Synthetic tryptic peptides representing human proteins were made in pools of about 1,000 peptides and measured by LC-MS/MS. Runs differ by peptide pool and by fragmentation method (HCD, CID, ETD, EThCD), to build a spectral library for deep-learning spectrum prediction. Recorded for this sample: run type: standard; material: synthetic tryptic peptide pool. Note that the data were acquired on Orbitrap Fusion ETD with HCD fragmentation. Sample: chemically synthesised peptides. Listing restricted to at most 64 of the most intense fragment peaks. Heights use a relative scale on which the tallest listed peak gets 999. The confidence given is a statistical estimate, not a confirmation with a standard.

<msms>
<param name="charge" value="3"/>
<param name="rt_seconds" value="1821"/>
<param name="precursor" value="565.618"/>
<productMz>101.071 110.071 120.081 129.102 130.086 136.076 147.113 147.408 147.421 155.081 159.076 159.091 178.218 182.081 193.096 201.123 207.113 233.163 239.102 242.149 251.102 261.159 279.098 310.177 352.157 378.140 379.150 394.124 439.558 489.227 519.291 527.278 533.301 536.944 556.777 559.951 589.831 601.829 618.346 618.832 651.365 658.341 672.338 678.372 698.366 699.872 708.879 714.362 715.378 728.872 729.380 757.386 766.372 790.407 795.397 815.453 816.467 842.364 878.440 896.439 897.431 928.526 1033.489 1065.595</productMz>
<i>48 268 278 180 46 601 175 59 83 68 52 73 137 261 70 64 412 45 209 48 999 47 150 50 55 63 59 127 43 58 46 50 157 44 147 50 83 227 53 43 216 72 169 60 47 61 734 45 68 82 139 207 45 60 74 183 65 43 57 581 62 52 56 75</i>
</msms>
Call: DYDVHHLHRGLLGY
Confidence: 99%
Modified residues: none
Molecular formula: C77H111N23O21
Calculated mass: 1693.8325 Da
Bond coverage: 10 of 13
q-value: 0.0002
Cleavage: one end was not made by the enzyme
Peak annotations: imm H (110.07), imm Y (136.08), y1 (182.08), y2 (239.10), a2 (251.10), b2 (279.10), int DVH (352.16), b3 (394.12), int DVHH (489.23), y13(3+) (527.28), y9(2+) (533.30), y10(2+) (601.83), y11(2+) (651.37), b11(2+) (672.34), y12-H2O(2+) (699.87), y12(2+) (708.88), b12(2+) (728.87), b12(2+)+i (729.38), b13(2+) (757.39), y13(2+) (790.41), y7 (815.45), y7+i (816.47), y8 (928.53), y9 (1065.60)